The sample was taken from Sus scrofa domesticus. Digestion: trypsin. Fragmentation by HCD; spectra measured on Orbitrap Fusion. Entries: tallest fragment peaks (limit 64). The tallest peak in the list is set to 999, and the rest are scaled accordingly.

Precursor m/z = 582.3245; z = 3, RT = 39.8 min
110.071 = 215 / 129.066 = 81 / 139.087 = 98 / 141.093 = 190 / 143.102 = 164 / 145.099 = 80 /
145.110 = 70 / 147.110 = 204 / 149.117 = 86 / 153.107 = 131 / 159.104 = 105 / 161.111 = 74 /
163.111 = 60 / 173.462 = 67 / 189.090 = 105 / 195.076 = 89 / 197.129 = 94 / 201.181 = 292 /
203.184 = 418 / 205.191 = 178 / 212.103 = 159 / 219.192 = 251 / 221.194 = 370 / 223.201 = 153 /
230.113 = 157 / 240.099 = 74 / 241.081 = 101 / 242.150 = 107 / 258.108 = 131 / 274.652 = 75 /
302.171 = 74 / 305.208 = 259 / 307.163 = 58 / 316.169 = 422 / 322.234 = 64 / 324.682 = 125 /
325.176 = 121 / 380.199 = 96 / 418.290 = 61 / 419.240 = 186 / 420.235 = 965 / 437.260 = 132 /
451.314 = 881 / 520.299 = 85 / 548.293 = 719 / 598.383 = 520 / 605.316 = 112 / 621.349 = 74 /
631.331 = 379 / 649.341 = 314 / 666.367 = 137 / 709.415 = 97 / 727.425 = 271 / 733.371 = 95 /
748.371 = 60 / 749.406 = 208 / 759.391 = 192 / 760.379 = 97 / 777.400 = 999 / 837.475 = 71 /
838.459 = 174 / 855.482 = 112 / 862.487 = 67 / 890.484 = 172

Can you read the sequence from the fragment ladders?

Since the precursor at m/z 582.3245 has charge 3+, its neutral mass is 1743.952 Da.

Here is the y series, read from the C-terminus and starting from water plus a proton (19.018):
y1 451.314: +432.296 = K(+304.21)
y2 598.383: +147.069 = F
y3 727.425: +129.042 = E
y4 855.482: +128.057 = Q
Gap from the last y ion to MH+: 889.48 = an unassigned stretch

In the b series, reading runs from the N-terminus and begins at a proton (1.007):
b1 420.235: +419.228 = D with the terminal +304.21
b2 548.293: +128.058 = Q
b3 649.341: +101.048 = T
b4 777.400: +128.059 = Q
b5 890.484: +113.084 = L/I

Sequence matched: (+304.21)-DQTQIQEFK(+304.21) (theoretical mass 1743.962 Da). The masses do not tell L from I, so that choice is not read from the ladders.

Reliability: 99%
Annotation:
| m/z | ion |
|---|---|
| 777.400 | b4 |
| 420.235 | b1 |
| 451.314 | y1 |
| 548.293 | b2 |
| 598.383 | y2 |
| 631.331 | b3-18 |
| 649.341 | b3 |
| 727.425 | y3 |
| 305.208 | tag ion |
| 749.406 | a4 |
| 759.391 | b4-18 |
| 419.240 | y4-18(2+) |
| 838.459 | y4-17 |
| 890.484 | b5 |
| 212.103 | internal QT-18 |
| 230.113 | internal QT |
| 258.108 | internal QE |
| 855.482 | y4 |
| 242.150 | internal QI |
| 709.415 | y3-18 |
| 760.379 | b4-17 |
| 520.299 | a2 |
| 621.349 | a3 |
| 837.475 | y4-18 |
| 862.487 | a5 |